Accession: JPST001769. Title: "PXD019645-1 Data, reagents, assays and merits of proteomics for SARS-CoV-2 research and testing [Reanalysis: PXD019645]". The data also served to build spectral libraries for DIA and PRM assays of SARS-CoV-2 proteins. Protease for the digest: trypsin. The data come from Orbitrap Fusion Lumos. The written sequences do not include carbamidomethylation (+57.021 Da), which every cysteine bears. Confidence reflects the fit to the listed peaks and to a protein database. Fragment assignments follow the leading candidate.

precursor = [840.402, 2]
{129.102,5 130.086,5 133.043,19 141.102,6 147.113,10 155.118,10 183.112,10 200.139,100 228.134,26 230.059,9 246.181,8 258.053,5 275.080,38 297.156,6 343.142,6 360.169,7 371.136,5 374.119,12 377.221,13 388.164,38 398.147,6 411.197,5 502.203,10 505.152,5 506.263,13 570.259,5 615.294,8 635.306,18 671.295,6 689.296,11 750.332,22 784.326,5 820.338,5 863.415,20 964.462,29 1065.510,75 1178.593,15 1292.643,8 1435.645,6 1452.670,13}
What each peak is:
147.113 → y1
246.181 → y2
377.221 → y3
506.263 → y4
635.306 → y5
750.332 → y6
863.415 → y7
964.462 → y8
1065.510 → y9
1178.593 → y10
1292.643 → y11
1452.670 → y12
228.134 → b2
388.164 → b3
502.203 → b4
615.294 → b5
129.102 → y1-H2O
130.086 → y1-NH3
1435.645 → y12-NH3
371.136 → b3-NH3
200.139 → a2
360.169 → a3
275.080 → CN internal
374.119 → DEE internal
133.043 → C(cam) immonium
Possible peptides:
  NICNITTLDEEMVK (very strong)
PTMs: only the fixed ones
Chemical formula: C69H118N18O26S2
Monoisotopic mass: 1678.7906 Da
Matched intensity: 84%
Bonds covered: 12 of 13
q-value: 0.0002
Measured neutral mass: 1678.789 Da
Order not shown by the fragments: N1-I2